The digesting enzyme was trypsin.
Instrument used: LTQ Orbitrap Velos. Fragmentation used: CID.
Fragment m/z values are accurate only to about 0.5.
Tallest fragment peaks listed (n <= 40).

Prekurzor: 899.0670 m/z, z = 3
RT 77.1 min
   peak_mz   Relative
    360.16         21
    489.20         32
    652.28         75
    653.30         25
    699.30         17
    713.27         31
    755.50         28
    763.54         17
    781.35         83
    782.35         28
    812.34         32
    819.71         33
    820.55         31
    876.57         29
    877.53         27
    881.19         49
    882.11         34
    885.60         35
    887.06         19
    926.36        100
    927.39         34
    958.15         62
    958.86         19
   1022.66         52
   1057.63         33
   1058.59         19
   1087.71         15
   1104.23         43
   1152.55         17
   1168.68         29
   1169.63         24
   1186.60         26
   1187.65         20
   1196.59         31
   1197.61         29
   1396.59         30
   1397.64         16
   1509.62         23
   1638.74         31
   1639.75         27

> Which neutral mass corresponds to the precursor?
2694.179 Da, the result of (m/z minus 1.00728) times 3.

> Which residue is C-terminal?
Arginine (R).

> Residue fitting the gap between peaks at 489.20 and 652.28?
The two peaks differ by 163.08; this matches tyrosine (Y), residue mass 163.06.

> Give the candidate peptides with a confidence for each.
1) IPDEEDLNPEDEIEYLEYEGQR: high

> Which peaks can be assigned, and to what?
y3 360.16; y4 489.20; y5 652.28; y5 isotope 653.30; b6 699.30; b13++ 755.50; y12-H2O++ 763.54; y6 781.35; y6 isotope 782.35; b7 812.34; b14++ 819.71; y14-H2O++ 876.57; y14++ 885.60; b8 926.36; b8 isotope 927.39; b16++ 958.15; b17++ 1022.66; y8 1057.63; y8 isotope 1058.59; b18++ 1104.23; b10 1152.55; b19++ 1168.68; y9 1186.60; y9 isotope 1187.65; b12 1396.59; b12 isotope 1397.64; b13 1509.62; b14 1638.74; b14 isotope 1639.75

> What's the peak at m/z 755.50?
m/z 755.50 is identified as b13++, representing the first 13 residues (IPDEEDLNPEDEI), charge 2+.

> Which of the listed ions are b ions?
b6, b7, b8, b10, b12, b13, b14, b16, b17, b18 and b19.